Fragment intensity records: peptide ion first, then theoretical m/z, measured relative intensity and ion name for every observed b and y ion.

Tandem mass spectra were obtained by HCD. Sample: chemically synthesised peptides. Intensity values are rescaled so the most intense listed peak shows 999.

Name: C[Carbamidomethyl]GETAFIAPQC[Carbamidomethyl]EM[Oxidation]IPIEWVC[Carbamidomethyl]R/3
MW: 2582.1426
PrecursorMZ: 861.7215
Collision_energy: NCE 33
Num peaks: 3
175.119 999 y1
867.394 308 y13 2+
1624.680 359 b14

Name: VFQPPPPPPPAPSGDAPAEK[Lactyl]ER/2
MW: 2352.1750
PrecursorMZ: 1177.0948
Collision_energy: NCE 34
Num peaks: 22
175.119 172 y1
247.144 52 b2
375.203 89 b3
504.278 107 y3
569.308 66 b5
614.794 66 y11 2+
747.365 957 y14 2+
795.892 999 y15 2+
801.410 100 y6
844.418 904 y16 2+
872.447 472 y7
892.944 978 y17 2+
941.471 107 y18 2+
989.997 91 y19 2+
1228.580 235 y11
1299.618 68 y12
1396.670 226 y13
1493.723 278 y14
1590.776 307 y15
1687.829 203 y16
1784.881 226 y17
1881.934 56 y18

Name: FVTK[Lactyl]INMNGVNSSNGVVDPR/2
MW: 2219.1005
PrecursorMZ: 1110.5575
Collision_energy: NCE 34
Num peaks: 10
175.119 163 y1
247.144 61 b2
272.172 999 y2
348.192 18 b3
387.199 14 y3
548.308 29 b4
843.432 14 y8
1044.507 33 y10
1200.597 29 y12
1314.640 25 y13

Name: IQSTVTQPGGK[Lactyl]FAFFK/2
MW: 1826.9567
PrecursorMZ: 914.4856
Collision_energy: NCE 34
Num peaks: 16
147.113 211 y1
242.150 472 b2
294.181 90 y2
329.182 153 b3
430.230 64 b4
441.250 94 y3
512.287 123 y4
659.355 140 y5
916.493 56 y7
973.514 206 y8
1070.567 999 y9
1198.625 58 y10
1299.673 211 y11
1398.742 99 y12
1499.789 59 y13
1586.821 128 y14

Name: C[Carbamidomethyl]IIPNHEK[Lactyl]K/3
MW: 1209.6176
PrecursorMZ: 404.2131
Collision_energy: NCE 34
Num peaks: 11
147.113 249 y1
307.169 256 y4 2+
347.229 555 y2
364.190 169 y5 2+
412.717 999 y6 2+
432.705 592 b7 2+
469.259 59 y7 2+
476.271 253 y3
613.330 474 y4
727.373 404 y5
824.426 575 y6

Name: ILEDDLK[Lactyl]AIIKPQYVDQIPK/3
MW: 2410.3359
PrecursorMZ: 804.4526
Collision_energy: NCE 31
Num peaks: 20
147.113 302 y1
227.175 999 b2
244.166 970 y2
357.250 72 y3
485.308 331 y4
544.293 384 y9 2+
586.272 115 b5
598.842 131 b10 2+
608.340 411 y10 2+
664.882 163 y11 2+
699.356 146 b6
699.404 56 y6
756.943 352 y13 2+
862.467 126 y7
899.472 167 b7
1087.578 643 y9
1093.091 281 y18 2+
1196.677 33 b10
1328.757 98 y11
1441.841 91 y12

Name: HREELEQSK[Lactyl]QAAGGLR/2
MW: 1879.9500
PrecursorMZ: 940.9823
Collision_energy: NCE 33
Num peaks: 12
175.119 999 y1
288.203 965 y2
294.167 174 b2
402.246 184 y4
544.320 213 y6
552.253 271 b4
794.379 251 b6
959.527 181 y9
1087.585 357 y10
1329.712 340 y12
1458.755 177 y13
1587.797 851 y14

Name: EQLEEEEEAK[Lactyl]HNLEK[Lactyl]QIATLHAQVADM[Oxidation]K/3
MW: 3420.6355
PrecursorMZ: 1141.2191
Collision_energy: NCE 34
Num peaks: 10
147.113 368 y1
258.108 999 b2
294.148 526 y2
409.175 163 y3
458.221 129 y8 2+
480.212 203 y4
657.348 127 y12 2+
778.376 245 y7
915.435 270 y8
1200.604 209 y11

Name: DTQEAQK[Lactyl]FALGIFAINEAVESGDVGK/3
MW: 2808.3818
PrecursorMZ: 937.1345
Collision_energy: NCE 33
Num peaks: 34
147.113 150 y1
204.134 541 y2
217.082 117 b2
303.203 441 y3
345.140 147 b3
418.230 169 y4
437.201 63 b7 2+
474.183 325 b4
475.251 336 y5
510.735 78 b8 2+
545.220 268 b5
546.254 92 b9 2+
562.283 781 y6
602.796 52 b10 2+
631.307 186 b11 2+
673.279 95 b6
687.849 66 b12 2+
691.326 803 y7
790.394 543 y8
861.431 770 y9
873.395 426 b7
990.474 443 y10
1020.463 221 b8
1091.500 420 b9
1104.517 999 y11
1204.584 192 b10
1217.601 585 y12
1261.606 463 b11
1288.638 338 y13
1374.690 85 b12
1435.706 363 y14
1548.790 40 y15
1605.812 98 y16
1718.896 35 y17

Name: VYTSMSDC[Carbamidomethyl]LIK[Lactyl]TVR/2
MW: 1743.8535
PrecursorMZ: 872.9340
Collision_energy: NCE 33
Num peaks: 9
175.119 471 y1
263.139 941 b2
274.187 162 y2
364.187 160 b3
375.235 652 y3
451.219 30 b4
575.351 999 y4
688.435 615 y5
801.519 373 y6

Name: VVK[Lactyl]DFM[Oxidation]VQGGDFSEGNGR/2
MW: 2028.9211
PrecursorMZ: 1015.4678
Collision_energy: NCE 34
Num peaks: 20
175.119 256 y1
199.144 87 b2
232.140 120 y2
346.183 80 y3
399.260 159 b3
403.205 383 y4
514.287 74 b4
532.247 126 y5
619.279 224 y6
661.356 89 b5
766.348 693 y7
808.391 69 b6
881.375 83 y8
938.396 203 y9
995.418 999 y10
1123.476 535 y11
1222.545 554 y12
1369.580 89 y13
1516.649 56 y14
1631.675 54 y15